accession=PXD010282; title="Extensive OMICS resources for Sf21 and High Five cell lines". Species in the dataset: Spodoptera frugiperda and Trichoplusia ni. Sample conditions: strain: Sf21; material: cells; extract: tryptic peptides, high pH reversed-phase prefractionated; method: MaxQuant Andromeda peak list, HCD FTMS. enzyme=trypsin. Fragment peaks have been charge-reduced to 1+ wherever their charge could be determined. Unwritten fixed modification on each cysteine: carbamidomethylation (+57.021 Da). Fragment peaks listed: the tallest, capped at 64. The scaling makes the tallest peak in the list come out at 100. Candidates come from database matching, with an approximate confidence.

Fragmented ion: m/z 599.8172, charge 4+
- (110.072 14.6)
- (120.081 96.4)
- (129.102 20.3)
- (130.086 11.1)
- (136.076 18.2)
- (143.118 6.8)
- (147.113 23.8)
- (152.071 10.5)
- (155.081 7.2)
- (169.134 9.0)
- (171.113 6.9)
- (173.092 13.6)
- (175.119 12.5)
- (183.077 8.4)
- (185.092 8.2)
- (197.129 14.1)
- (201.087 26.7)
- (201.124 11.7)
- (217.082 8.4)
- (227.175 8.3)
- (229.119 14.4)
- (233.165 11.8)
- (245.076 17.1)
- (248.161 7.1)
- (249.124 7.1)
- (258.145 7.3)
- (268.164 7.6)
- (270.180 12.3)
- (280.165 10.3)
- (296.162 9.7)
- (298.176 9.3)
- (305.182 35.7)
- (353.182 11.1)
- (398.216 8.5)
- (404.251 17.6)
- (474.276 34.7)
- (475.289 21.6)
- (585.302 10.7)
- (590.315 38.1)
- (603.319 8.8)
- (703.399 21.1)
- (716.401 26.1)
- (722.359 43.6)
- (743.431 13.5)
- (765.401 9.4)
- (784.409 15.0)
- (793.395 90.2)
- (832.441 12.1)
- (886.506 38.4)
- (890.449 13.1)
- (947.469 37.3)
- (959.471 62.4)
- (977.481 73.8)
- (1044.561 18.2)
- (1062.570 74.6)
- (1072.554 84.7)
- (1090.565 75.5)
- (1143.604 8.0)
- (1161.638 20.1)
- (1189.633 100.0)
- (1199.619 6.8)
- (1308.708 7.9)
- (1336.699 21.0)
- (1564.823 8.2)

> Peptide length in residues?
22 residues long.

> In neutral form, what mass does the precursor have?
Take the m/z, subtract 1.00728, multiply what remains by 4, and you get 2395.240 Da.

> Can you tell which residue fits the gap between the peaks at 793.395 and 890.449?
The interval measures 97.054 and matches proline (P), residue mass 97.053.

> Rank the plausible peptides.
RVAEEHAPSIVFIDEIDAVGTK
Assignment confidence: very strong

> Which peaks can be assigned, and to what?
110.07 = imm. H, 120.08 = b2-NH3++, 129.10 = y1-H2O, 130.09 = y1-NH3, 143.12 = internal-VA-CO, 147.11 = y1, 171.11 = internal-VA, 173.09 = internal-AE-CO, 183.08 = internal-AE-H2O, 185.09 = internal-PS, 201.09 = internal-AE, 201.12 = internal-SI, 217.08 = internal-DE-CO, 229.12 = internal-ID, 245.08 = internal-DE, 248.16 = y2, 258.15 = internal-VGT, 280.17 = internal-PSI-H2O, 298.18 = internal-PSI, 305.18 = y3, 404.25 = y4, 475.29 = y5, 585.30 = b5, 590.32 = y6, 703.40 = y7, 722.36 = b6, 765.40 = a7, 793.40 = b7, 832.44 = y8, 890.45 = b8, 947.47 = y9, 959.47 = b9-H2O, 977.48 = b9, 1062.57 = a10, 1072.55 = b10-H2O, 1090.57 = b10, 1161.64 = a11, 1189.63 = b11, 1308.71 = a12, 1336.70 = b12, 1564.82 = b14

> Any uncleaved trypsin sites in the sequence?
n = 1; after R1.

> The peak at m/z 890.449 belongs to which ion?
The peak at m/z 890.449 is the ion b8, which here means the first 8 residues (RVAEEHAP), charge 1+.